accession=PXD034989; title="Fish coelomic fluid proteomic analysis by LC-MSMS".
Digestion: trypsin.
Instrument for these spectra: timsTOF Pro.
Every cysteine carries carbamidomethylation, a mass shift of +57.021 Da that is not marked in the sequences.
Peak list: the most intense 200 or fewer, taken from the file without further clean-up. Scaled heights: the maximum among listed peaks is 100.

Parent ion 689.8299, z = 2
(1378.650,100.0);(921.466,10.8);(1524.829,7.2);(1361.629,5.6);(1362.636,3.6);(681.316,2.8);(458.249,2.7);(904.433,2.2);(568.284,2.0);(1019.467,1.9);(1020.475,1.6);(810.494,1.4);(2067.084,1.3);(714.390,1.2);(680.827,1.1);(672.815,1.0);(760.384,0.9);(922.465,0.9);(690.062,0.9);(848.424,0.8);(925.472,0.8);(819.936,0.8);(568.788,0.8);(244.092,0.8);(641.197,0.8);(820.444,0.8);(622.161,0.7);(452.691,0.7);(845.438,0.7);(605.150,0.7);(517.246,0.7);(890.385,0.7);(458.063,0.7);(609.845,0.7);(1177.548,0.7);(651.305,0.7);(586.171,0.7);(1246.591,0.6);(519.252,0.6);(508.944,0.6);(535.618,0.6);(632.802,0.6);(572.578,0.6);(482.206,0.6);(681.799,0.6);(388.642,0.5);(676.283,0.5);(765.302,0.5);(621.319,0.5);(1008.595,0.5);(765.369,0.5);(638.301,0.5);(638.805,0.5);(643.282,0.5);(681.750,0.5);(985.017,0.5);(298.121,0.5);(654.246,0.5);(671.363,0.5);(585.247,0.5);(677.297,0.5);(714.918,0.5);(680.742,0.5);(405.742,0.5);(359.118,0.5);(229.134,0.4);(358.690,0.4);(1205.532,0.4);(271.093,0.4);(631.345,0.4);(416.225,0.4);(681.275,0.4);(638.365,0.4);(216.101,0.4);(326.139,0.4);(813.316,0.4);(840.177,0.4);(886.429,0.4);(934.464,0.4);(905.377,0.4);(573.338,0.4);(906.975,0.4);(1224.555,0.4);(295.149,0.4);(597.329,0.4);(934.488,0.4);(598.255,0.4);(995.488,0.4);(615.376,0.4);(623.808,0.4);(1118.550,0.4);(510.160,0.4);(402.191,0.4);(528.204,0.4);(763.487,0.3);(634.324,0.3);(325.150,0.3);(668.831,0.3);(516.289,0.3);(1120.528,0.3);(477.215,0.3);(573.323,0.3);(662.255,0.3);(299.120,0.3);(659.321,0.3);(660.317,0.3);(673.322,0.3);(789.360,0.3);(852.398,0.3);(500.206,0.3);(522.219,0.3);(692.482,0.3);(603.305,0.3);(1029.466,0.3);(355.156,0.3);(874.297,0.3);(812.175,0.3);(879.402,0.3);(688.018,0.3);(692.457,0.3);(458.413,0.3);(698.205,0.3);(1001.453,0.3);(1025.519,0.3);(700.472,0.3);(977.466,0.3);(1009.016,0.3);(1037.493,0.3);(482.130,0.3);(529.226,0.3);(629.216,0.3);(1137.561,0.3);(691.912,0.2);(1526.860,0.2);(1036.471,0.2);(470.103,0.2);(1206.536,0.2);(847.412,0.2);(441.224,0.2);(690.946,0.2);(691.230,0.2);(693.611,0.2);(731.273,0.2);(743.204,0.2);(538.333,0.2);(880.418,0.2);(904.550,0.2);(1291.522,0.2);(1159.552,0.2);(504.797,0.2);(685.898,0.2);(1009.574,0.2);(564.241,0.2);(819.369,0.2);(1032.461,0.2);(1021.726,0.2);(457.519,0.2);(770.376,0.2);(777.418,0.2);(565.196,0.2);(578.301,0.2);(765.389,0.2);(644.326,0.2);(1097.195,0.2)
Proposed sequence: NEVDGSYRPWR
ID confidence: probable, 90%
Close rivals: none
Modifications: none | Molecular formula: C60H87N19O19 | Calculated monoisotopic mass: 1377.6426 Da | Mass error: +1.9 ppm | Protein: Complement C4B (Chido/Rodgers blood group) (c4b, A0A8D0CMF4)
Ion assignments:
| m/z | ion |
|---|---|
| 216.101 | a2 |
| 244.092 | b2 |
| 325.150 | b3-H2O |
| 326.139 | b3-NH3 |
| 441.224 | y3-NH3 |
| 452.691 | b8-NH3++ |
| 458.249 | y3 |
| 568.284 | y9++ |
| 568.788 | y9++ isotope |
| 597.329 | y4-NH3 |
| 623.808 | y10-H2O++ |
| 632.802 | y10++ |
| 680.827 | p-H2O++ |
| 681.316 | p-NH3++ |
| 760.384 | y5-NH3 |
| 765.302 | b7 |
| 777.418 | y5 |
| 847.412 | y6-NH3 |
| 904.433 | y7-NH3 |
| 921.466 | y7 |
| 922.465 | y7 isotope |
| 1019.467 | y8-NH3 |
| 1020.475 | y8-NH3 isotope |
| 1118.550 | y9-NH3 |
| 1246.591 | y10-H2O |
| 1378.650 | p |